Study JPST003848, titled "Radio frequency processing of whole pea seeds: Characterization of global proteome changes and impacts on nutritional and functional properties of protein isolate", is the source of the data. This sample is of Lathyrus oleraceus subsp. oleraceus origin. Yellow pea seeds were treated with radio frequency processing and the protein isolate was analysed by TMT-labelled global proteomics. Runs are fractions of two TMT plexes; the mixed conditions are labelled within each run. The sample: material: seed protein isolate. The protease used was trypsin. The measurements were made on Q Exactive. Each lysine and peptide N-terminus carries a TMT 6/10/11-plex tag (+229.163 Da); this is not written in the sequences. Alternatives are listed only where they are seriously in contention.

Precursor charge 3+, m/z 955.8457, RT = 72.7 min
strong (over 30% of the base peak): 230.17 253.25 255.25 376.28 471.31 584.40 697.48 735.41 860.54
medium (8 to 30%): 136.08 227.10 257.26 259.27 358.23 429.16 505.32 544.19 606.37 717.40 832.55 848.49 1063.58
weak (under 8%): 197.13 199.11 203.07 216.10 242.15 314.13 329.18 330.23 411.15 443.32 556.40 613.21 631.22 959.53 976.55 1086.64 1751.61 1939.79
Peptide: QLLLYPESDDSAQLSQIETEK
Match confidence: 0.99
Modifications: only the fixed ones | Molecular formula: C120[13C]8H207N27[15N]2O44 | Calculated monoisotopic mass: 2864.5061 Da | Mass error: +3.2 ppm | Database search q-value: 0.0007 | Observed mass: 2864.515 Da | Residues whose order the peaks leave open: P6-E7, S8-L14
Fragment ions: 697.48 [b4], 584.40 [b3], 860.54 [b5], 471.31 [b2], 376.28 [y1], 735.41 [y4], 230.17 [cleaved tag], 606.37 [y3], 358.23 [b1], 1063.58 [y7], 848.49 [y5], 505.32 [y2], 832.55 [a5], 544.19 [internal PESDD], 227.10 [internal PE], 136.08 [Imm-Y], 717.40 [y4-H2O], 429.16 [internal PESD], 199.11 [internal PE-CO], 443.32 [a2], 556.40 [a3], 1086.64 [b7], 314.13 [internal PES], 631.22 [internal PESDDS], 329.18 [internal QLS], 330.23 [a1], 216.10 [internal SQ], 959.53 [y6-NH3], 242.15 [internal QL], 976.55 [y6], 203.07 [internal SD]